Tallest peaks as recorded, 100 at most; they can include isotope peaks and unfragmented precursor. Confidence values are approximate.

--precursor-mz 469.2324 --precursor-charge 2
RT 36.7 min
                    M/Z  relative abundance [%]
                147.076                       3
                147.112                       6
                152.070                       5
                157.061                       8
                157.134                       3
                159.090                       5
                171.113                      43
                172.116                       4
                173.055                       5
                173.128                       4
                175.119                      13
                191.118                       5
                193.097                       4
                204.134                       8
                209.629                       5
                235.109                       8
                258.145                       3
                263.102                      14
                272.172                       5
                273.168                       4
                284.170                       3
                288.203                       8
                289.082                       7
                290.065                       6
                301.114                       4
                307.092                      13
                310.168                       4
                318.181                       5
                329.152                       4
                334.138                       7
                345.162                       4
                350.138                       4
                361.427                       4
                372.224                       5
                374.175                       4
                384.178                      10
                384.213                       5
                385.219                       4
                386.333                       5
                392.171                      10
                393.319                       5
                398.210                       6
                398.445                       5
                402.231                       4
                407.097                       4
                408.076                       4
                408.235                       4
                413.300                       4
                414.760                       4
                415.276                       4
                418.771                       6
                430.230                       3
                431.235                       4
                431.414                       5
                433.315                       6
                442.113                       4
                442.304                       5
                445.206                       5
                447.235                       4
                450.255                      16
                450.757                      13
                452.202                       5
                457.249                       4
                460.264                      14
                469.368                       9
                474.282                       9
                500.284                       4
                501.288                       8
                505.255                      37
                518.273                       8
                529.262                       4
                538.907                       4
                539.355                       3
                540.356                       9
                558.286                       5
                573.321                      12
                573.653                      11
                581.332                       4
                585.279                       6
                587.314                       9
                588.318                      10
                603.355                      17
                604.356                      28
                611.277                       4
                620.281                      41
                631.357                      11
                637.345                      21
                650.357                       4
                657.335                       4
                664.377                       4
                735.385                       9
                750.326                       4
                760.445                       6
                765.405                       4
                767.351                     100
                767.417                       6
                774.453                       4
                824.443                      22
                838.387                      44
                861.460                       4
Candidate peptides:
1. VAFDLC(+57.02)GR, 99%
PTMs: carbamidomethylation on C6
Molecular formula: C40H64N12O12S
Share of listed intensity explained: 35%
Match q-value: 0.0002
Protein's organism: Toxoplasma gondii
Peak identities: {"767.351": "y6", "838.387": "y7", "171.113": "b2", "620.281": "y5", "505.255": "y4", "175.119": "y1", "392.171": "y3", "384.178": "y6^2", "334.138": "int AFD", "318.181": "b3", "750.326": "y6-NH3", "172.116": "b2 isotope"}

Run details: The biological source of the sample is Toxoplasma gondii ME49. Sample details: extract: streptavidin enrichment of biotinylated proteins, in-gel tryptic digest. The digest was prepared with trypsin.